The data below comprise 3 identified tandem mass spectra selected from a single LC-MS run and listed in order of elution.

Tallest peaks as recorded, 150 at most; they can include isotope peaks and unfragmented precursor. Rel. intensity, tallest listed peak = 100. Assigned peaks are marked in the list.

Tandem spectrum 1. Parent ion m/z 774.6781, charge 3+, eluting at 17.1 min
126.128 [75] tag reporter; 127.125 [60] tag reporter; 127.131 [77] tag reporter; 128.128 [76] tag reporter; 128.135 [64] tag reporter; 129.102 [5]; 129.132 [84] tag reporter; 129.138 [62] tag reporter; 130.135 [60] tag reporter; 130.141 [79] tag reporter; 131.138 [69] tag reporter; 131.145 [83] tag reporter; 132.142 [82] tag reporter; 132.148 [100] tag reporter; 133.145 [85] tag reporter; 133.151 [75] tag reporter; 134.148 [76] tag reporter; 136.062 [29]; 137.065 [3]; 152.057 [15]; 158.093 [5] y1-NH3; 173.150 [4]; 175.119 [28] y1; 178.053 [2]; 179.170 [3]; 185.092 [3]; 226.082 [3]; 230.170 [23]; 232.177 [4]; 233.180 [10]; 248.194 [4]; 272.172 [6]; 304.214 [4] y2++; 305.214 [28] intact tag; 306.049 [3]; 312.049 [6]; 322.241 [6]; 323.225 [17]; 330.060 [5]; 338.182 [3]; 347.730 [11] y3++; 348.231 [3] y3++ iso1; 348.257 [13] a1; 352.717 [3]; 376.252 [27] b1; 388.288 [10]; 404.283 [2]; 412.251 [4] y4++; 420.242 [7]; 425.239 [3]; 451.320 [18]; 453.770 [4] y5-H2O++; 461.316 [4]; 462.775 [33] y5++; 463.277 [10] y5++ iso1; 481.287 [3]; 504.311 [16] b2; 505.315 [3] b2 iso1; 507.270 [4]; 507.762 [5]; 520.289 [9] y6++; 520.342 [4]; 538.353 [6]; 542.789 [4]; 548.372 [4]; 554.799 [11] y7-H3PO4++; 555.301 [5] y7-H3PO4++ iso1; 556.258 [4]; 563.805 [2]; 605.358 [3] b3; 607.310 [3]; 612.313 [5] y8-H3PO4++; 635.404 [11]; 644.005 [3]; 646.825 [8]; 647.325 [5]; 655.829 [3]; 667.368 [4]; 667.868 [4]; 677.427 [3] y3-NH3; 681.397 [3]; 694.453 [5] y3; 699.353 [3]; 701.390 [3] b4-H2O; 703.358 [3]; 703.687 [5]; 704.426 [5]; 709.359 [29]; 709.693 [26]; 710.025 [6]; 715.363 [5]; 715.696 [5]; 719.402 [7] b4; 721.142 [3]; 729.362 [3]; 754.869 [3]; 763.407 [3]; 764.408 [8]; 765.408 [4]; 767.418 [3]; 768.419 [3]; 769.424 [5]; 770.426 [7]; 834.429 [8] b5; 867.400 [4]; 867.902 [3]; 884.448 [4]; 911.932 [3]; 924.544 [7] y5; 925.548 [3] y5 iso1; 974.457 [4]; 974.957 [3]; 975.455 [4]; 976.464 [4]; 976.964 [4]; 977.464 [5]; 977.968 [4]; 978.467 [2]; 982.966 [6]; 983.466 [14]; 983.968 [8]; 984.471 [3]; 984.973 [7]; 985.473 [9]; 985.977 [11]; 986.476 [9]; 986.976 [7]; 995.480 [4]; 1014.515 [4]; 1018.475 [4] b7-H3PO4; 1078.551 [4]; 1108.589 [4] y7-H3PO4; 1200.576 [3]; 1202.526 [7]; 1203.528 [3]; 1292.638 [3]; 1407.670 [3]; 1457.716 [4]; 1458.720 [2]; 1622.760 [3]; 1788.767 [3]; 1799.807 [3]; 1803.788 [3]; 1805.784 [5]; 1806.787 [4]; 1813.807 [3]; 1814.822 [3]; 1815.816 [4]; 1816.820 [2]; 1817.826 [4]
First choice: [TMTpro]-AQTNDS[Phospho]DS[Phospho]DTESK[TMTpro]R (prob. 99%)

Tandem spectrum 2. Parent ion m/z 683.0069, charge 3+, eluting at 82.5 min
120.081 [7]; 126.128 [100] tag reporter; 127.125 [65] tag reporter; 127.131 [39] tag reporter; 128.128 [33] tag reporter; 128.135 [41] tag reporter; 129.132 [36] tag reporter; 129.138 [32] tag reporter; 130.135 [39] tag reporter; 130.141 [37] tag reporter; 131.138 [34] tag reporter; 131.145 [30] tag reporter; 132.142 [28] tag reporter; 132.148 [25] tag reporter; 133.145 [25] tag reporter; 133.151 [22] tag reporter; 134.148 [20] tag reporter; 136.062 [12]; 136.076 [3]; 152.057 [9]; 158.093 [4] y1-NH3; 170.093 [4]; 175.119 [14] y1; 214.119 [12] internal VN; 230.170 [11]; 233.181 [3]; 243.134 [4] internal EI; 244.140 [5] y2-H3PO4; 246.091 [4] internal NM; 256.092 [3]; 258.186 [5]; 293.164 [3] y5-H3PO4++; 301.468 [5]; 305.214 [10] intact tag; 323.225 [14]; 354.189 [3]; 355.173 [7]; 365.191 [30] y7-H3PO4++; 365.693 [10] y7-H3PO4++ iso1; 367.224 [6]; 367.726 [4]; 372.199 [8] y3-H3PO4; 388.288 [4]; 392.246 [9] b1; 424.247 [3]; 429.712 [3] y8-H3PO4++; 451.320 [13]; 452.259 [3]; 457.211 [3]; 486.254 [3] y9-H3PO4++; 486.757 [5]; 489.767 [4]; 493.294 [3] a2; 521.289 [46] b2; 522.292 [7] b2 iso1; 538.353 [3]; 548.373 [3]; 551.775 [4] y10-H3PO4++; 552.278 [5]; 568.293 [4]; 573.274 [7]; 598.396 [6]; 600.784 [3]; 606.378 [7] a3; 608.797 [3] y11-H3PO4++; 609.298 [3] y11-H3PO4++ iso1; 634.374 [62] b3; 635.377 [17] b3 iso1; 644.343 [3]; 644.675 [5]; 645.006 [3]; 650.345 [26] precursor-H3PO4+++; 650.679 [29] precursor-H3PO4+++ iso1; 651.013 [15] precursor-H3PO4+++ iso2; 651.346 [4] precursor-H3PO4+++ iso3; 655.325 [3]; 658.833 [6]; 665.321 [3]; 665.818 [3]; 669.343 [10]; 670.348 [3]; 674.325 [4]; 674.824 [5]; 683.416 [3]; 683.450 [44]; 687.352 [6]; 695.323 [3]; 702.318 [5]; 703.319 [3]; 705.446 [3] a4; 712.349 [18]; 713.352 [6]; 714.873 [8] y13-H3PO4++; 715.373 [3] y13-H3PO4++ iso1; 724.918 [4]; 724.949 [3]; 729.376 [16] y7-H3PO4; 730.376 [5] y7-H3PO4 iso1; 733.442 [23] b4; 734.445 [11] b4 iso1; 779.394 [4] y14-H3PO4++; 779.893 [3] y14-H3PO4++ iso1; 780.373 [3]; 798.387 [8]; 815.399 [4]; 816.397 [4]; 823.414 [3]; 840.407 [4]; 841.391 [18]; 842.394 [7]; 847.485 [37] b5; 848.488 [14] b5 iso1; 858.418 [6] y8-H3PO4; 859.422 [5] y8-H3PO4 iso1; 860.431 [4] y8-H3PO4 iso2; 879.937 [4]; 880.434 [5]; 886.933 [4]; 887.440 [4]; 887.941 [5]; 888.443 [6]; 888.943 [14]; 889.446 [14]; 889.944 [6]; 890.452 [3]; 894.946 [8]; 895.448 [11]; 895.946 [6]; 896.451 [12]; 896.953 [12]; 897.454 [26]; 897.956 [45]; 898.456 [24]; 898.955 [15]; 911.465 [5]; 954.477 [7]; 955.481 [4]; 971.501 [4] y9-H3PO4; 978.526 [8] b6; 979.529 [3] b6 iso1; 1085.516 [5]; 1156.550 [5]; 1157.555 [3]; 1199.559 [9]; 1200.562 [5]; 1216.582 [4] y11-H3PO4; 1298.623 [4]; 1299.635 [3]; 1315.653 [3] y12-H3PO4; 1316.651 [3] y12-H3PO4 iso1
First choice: [TMTpro]-SEIVNMLEGSGRQS[Phospho]R (prob. 95%)

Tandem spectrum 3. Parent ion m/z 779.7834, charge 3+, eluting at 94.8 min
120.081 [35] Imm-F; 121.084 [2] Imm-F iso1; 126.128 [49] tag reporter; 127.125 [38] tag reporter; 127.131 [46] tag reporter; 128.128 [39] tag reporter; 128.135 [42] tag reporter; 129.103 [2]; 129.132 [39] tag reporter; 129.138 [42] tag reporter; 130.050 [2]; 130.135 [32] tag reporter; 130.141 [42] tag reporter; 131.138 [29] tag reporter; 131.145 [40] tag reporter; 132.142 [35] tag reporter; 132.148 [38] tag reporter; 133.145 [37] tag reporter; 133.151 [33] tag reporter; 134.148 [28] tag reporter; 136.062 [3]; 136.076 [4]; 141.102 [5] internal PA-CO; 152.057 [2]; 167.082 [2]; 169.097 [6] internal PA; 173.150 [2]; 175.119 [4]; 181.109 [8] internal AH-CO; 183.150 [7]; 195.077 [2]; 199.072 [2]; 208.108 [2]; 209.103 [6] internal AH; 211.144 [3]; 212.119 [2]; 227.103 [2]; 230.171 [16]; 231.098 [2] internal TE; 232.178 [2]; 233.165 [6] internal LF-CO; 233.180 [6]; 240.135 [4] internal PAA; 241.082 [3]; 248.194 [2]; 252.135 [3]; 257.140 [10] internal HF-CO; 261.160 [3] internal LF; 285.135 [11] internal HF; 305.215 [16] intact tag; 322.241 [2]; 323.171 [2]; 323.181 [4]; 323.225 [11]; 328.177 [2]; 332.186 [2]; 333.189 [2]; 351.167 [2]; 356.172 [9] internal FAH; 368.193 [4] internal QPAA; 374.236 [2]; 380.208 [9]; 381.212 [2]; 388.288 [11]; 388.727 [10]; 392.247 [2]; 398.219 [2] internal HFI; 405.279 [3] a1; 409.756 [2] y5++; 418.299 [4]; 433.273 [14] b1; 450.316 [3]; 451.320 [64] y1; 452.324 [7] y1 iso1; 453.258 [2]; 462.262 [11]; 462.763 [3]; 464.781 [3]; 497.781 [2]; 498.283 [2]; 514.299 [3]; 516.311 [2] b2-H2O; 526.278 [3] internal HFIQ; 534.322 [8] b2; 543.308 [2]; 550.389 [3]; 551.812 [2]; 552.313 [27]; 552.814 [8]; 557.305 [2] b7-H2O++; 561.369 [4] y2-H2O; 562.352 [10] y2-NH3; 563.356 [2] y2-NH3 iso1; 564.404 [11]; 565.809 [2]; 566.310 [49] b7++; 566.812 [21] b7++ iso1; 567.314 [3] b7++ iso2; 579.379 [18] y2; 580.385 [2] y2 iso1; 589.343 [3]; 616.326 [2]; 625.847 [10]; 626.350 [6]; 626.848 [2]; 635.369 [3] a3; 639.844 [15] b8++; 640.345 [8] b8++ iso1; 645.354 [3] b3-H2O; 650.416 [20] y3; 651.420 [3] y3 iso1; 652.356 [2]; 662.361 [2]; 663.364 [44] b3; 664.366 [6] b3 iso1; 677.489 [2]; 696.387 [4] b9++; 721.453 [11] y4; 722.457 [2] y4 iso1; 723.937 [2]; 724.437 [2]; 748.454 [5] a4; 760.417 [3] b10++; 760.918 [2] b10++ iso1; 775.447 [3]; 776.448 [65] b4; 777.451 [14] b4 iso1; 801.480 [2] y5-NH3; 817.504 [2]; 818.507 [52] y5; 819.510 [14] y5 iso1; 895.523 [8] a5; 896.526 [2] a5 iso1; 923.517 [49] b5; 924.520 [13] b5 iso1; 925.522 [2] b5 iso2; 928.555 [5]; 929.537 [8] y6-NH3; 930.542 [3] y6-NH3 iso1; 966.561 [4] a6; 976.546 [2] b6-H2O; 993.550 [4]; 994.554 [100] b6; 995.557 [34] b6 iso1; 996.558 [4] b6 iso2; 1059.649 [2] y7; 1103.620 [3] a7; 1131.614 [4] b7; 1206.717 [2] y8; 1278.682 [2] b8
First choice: [TMTpro]-QTELFAHFIQPAAQK[TMTpro] (prob. 99%)

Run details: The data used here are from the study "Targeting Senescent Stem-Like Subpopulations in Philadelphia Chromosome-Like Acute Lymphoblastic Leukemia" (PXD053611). The origin of the sample is Mus musculus. The sample: run type: fraction series; material: leukemia cells from xenograft; health: CRLF2-rearranged Ph-like B-cell acute lymphoblastic leukemia; treatment: ruxolitinib in vivo; extract: TiO2 phosphopeptide enrichment; mixed channels: ruxolitinib 0, 3, 7, 28, 56 days in two xenograft models; fraction: 11. Digestion: trypsin. How were the spectra acquired? On Q Exactive HF, using HCD.